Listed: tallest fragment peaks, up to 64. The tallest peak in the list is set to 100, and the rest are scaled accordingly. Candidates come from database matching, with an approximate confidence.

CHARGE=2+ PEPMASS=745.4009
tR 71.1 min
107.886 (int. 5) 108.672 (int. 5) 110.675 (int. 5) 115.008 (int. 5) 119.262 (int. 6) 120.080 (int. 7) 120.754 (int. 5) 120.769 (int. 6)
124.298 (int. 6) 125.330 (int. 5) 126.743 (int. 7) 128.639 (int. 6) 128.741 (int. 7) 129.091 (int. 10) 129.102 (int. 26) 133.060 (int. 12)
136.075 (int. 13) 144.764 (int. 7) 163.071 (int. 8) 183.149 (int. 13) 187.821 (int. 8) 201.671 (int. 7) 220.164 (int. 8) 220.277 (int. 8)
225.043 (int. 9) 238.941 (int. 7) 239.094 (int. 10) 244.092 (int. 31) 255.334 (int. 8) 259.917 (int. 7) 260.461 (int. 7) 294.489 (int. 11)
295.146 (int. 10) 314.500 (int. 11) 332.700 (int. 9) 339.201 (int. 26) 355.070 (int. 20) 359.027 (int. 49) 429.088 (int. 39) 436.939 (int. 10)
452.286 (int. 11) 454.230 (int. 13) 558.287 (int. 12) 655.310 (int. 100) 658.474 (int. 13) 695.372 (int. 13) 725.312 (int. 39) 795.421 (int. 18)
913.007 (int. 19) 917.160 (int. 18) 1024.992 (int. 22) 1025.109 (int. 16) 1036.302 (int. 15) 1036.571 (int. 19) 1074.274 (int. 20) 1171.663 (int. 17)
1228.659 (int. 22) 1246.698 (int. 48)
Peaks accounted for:
ion	m/z
y11	1246.698
b2	244.092
internal QPI	339.201
b10	1228.659
y9	1036.571
y7	795.421
b6	695.372
Y immonium	136.075
b4	454.230
b9²⁺	558.287
internal PIQI	452.286
y2	163.071
Interpretation: DQPIQIYEKIVSG, probability 0.99
Mods: none
Chemical formula: C67H108N16O22
Monoisotopic mass: 1488.7824 Da
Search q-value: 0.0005
Observed mass: 1488.787 Da
Order taken from the database: D1-Q2, P3-I4, Q5-I6, Y7-K9, S12-G13

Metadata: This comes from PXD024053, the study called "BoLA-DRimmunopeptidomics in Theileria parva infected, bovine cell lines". Species of origin: Bos taurus. No digest: the peptides were measured without adding a protease.